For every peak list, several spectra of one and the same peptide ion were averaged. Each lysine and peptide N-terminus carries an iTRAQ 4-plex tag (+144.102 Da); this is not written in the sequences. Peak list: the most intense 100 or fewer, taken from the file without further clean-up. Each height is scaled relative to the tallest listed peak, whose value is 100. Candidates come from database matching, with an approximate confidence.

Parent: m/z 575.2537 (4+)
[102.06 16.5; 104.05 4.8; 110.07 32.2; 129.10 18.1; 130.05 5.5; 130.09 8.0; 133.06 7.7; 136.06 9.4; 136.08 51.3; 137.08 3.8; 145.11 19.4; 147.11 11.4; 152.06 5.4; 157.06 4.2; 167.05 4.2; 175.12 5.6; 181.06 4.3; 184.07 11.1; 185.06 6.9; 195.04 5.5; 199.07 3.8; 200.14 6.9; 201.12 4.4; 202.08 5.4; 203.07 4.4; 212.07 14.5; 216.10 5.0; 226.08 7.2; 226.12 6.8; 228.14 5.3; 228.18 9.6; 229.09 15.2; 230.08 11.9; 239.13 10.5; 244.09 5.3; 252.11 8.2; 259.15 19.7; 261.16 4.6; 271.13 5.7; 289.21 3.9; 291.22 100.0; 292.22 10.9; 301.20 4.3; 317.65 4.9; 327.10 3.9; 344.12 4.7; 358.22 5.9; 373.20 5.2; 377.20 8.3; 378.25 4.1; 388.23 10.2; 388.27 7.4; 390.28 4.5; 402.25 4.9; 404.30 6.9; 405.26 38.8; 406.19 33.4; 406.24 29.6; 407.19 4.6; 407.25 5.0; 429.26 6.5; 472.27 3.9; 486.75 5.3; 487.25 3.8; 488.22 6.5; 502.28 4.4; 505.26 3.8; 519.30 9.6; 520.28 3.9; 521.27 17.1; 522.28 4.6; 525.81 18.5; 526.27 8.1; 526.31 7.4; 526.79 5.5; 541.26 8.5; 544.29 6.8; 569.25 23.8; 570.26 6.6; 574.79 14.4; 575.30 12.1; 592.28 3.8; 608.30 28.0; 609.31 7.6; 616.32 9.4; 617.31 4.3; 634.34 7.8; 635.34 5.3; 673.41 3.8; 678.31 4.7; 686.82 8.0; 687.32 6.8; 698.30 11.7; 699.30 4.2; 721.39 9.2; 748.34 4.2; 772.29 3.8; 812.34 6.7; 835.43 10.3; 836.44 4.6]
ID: NM[+15.9949]YENNGDNNHNISDDK
Estimated confidence: very strong, 99%
Modified residues: oxidation on M2 | Intensity explained: 61% | Backbone bonds with an ion: 13 of 16 | Residues whose order the peaks leave open: G7-N10
Peaks accounted for: 291.22 (y1), 136.08 (imm. Y), 406.19 (b2), 110.07 (imm. H), 406.24 (y2), 608.30 (y4), 569.25 (b3), 259.15 (b1), 145.11 (intact tag), 521.27 (y3), 102.06 (imm. E), 229.09 (int(NN)), 230.08 (int(DN)), 698.30 (b4), 292.22 (y1 13C), 835.43 (y6), 388.23 (y2-H2O), 721.39 (y5), 541.26 (a3), 252.11 (int(NH)), 686.82 (y11(2+)), 609.31 (y4 13C), 226.08 (int(EN-H2O)), 185.06 (int(SD-H2O)), 200.14 (int(NI-CO)), 687.32 (y11(2+) 13C), 812.34 (b5), 570.26 (b3 13C), 202.08 (int(DN-CO)), 486.75 (y7(2+)), 228.14 (int(NI)), 244.09 (int(EN)), 216.10 (int(EN-CO)), 407.25 (y2 13C), 104.05 (imm. M), 678.31 (y11-NH3(2+)), 344.12 (int(DNN)), 522.28 (y3 13C), 836.44 (y6 13C), 407.19 (b2 13C), 203.07 (int(SD)), 201.12 (int(IS)), 748.34 (b5-CH4SO), 699.30 (b4 13C), 137.08 (imm. Y 13C), 505.26 (b3-CH4SO), 487.25 (y7(2+) 13C), 592.28 (y9-NH3(2+))

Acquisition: The specimen is from Plasmodium falciparum. Frag. method: HCD.